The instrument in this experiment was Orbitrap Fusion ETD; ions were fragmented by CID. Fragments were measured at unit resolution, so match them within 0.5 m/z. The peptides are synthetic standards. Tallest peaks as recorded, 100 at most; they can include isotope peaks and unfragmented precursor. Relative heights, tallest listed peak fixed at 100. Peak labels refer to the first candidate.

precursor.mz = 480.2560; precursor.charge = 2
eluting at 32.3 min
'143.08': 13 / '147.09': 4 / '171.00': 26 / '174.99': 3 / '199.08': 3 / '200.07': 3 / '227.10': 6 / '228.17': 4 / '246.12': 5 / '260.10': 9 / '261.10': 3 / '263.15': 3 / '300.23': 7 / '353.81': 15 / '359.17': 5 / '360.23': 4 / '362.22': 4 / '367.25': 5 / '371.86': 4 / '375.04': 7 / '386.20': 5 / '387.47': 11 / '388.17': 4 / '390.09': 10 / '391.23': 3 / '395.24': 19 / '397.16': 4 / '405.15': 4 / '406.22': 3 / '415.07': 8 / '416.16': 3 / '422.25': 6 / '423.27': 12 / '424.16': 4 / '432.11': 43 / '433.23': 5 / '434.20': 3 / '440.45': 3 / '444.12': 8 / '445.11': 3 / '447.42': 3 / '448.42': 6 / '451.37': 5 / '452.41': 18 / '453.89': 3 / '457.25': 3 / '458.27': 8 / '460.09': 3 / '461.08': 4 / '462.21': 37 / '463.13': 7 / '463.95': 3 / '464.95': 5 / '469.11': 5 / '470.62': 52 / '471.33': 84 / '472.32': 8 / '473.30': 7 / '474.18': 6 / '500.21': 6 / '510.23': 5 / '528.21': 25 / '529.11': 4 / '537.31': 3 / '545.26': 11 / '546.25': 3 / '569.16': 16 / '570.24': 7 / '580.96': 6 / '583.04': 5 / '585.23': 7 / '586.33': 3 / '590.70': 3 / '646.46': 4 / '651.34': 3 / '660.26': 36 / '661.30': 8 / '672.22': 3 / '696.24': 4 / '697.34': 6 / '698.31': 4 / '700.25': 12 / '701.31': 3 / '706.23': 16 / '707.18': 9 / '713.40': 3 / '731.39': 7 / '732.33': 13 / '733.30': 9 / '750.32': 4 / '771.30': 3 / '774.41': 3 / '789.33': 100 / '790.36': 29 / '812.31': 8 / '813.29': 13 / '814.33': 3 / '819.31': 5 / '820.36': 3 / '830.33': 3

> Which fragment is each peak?
789.33 y7, 471.33 p-H2O^2+, 432.11 y4, 660.26 y6, 790.36 y7 M+1, 171.00 b2, 528.21 b5, 395.24 y7^2+, 143.08 a2, 813.29 b8, 700.25 b7, 545.26 y5, 260.10 y2, 661.30 y6 M+1, 415.07 b4, 375.04 y3, 585.23 b6, 510.23 b5-H2O, 433.23 y4 M+1, 529.11 b5 M+1, 147.09 y1, 397.16 b4-H2O, 586.33 b6 M+1, 546.25 y5 M+1, 814.33 b8 M+1, 771.30 y7-H2O, 701.31 b7 M+1, 416.16 b4 M+1

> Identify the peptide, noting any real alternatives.
GIEDIGDIK
Match confidence: 99%
Alternative assignments: none in contention

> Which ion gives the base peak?
m/z 789.33 is labelled y7, which refers to the last 7 residues (EDIGDIK), charge 1+.

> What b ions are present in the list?
b2, b4, b5, b6, b7 and b8.

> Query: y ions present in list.
y1, y2, y3, y4, y5, y6 and y7.